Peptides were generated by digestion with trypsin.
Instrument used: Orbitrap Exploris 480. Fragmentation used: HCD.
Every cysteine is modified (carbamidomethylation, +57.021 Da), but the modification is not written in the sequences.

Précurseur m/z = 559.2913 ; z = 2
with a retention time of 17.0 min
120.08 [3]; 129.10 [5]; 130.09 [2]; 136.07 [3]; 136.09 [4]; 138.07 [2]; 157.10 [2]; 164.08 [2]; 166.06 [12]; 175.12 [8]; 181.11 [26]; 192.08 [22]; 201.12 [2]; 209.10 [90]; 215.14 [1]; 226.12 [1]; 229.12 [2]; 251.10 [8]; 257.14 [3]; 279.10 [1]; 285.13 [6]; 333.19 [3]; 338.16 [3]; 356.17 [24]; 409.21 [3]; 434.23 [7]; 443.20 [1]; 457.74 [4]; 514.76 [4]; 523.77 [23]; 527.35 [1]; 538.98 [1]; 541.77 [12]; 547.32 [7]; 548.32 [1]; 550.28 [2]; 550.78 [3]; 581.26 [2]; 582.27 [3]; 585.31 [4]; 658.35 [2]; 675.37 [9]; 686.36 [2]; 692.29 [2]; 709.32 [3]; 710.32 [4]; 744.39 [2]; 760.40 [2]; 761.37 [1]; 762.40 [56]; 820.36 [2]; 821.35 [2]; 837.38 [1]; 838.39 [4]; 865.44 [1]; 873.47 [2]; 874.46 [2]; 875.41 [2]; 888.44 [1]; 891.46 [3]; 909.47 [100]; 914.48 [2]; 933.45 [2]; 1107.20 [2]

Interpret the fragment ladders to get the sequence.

The precursor's neutral mass is 1116.568 Da, given m/z 559.2913 and charge 2+.

We read the y series from the C-terminus, starting from water plus a proton (19.018):
y1 175.12: +156.10 = R
y3 333.19: +158.07 = tentatively A + S, or G + T, order unknown
y4 434.23: +101.04 = T
y5 547.32: +113.09 = L/I
y6 675.37: +128.05 = Q
y7 762.40: +87.03 = S
y8 909.47: +147.07 = F
Whole peptide (MH+) minus the last y ion: 208.11 = tentatively A + H, order unknown

Starting from a proton (1.007), the b series reads from the N-terminus:
b2 209.10: +208.09 = tentatively A + H, order unknown
b3 356.17: +147.07 = F
b4 443.20: +87.03 = S

So far the sequence reads <208.09>FSQLT<158.07>R, with masses in place of the unread parts. Read L as L or I.

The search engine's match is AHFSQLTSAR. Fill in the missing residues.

208.09 Da is AH, whose residues add up to 208.096.
158.07 Da is SA, whose residues add up to 158.069.
Its calculated mass is 1116.568 Da, and the precursor gives 1116.568.

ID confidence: confident, 99%
Peak labels:
120.08 → Imm-F
175.12 → y1
181.11 → a2
209.10 → b2
215.14 → int LT
257.14 → int HF-CO
285.13 → int HF
333.19 → y3
338.16 → b3-H2O
356.17 → b3
434.23 → y4
443.20 → b4
514.76 → y9-H2O++
523.77 → y9++
547.32 → y5
550.28 → p-H2O++
550.78 → p-NH3++
658.35 → y6-NH3
675.37 → y6
744.39 → y7-H2O
762.40 → y7
891.46 → y8-H2O
909.47 → y8